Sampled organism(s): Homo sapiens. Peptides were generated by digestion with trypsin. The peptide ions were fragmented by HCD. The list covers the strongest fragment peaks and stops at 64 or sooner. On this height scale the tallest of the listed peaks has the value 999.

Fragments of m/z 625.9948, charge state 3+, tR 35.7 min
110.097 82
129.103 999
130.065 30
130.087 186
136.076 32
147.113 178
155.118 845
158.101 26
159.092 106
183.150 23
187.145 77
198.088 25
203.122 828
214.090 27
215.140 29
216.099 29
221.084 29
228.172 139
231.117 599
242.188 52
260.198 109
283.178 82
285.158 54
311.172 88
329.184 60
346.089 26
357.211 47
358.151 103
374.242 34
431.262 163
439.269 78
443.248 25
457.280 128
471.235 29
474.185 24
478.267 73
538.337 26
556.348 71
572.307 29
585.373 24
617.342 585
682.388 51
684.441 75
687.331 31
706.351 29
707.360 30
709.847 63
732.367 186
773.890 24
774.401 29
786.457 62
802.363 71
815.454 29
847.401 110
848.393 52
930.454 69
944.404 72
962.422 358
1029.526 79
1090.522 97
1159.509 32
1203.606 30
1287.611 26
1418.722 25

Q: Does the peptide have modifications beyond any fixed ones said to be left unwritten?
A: No reportable modification.

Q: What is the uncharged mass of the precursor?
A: It comes to 1874.963 Da, via (m/z − 1.00728) × 3.

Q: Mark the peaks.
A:
- y(1)-H2O, 129.103
- y(1)-NH3, 130.087
- y(1), 147.113
- immonium W, 159.092
- internal-TL-CO, 187.145
- internal-GGT-H2O, 198.088
- a(2), 203.122
- internal-TL, 215.140
- internal-GGT, 216.099
- internal-VK, 228.172
- b(2), 231.117
- y(2)-H2O, 242.188
- y(2), 260.198
- internal-GNI, 285.158
- internal-GGTL, 329.184
- internal-DDD, 346.089
- y(3)-NH3, 357.211
- internal-WGN, 358.151
- y(3), 374.242
- y(4), 431.262
- internal-WGNI, 471.235
- internal-KDDD, 474.185
- y(5), 617.342
- y(13)++, 709.847
- y(6), 732.367
- y(14)++, 773.890
- b(8), 786.457
- y(7), 847.401
- y(8)-H2O, 944.404
- y(8), 962.422
- y(9), 1090.522
- y(10), 1203.606
- y(11)-NH3, 1287.611

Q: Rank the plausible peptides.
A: VMVKGGTLKDDDWGNIK (almost certain, 99%)

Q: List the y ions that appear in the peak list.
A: y1, y2, y3, y4, y5, y6, y7, y8, y9, y10, y13 and y14.